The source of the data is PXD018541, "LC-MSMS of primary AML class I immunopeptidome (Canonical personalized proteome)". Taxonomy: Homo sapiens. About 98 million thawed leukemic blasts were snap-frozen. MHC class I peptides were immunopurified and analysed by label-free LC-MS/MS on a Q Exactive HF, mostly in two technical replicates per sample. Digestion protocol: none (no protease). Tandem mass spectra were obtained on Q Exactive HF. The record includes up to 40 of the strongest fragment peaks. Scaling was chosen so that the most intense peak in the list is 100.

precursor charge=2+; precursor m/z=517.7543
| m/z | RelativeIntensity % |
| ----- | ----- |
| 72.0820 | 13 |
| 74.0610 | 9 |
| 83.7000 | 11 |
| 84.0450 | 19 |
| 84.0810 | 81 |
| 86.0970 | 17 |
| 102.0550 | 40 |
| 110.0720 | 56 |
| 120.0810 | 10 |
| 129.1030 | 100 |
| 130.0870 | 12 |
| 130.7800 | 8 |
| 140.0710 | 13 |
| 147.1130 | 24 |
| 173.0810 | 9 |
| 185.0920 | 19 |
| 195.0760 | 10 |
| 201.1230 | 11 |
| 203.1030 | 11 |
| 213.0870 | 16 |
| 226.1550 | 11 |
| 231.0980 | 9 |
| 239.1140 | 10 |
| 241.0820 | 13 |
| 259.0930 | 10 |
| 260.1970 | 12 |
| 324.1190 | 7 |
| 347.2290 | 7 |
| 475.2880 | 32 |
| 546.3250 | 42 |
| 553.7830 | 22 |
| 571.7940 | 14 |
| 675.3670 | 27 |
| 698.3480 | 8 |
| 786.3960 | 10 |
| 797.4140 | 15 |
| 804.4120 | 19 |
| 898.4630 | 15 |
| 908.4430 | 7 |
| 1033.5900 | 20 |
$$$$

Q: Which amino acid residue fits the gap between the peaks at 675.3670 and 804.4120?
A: The gap comes to 129.0450. The residue that fits is glutamate (E), residue mass 129.0426.

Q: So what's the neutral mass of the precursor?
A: Applying (m/z − 1.00728) × 2 yields 1033.494 Da.

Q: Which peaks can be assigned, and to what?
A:
- y1 +K, 147.1130
- y2 +L, 260.1970
- y4 +SQ, 475.2880
- y5 +A, 546.3250
- y6 +E, 675.3670
- y7 +E, 804.4120
- b2 +ET, 231.0980
- y1-H2O, 129.1030
- y1-NH3, 130.0870
- y7-H2O, 786.3960
- b2-H2O, 213.0870
- a1, 102.0550
- a2, 203.1030
- imm. T, 74.0610
- imm. E-H2O, 84.0450
- imm. K-NH3, 84.0810
- imm. L/I, 86.0970

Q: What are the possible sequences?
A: ETEEASQLK [99%]

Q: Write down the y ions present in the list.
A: y1, y2, y4, y5, y6 and y7.

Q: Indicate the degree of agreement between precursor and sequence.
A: By calculation the m/z is 517.7537, which means an error of +1.2 ppm.

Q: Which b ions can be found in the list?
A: b2.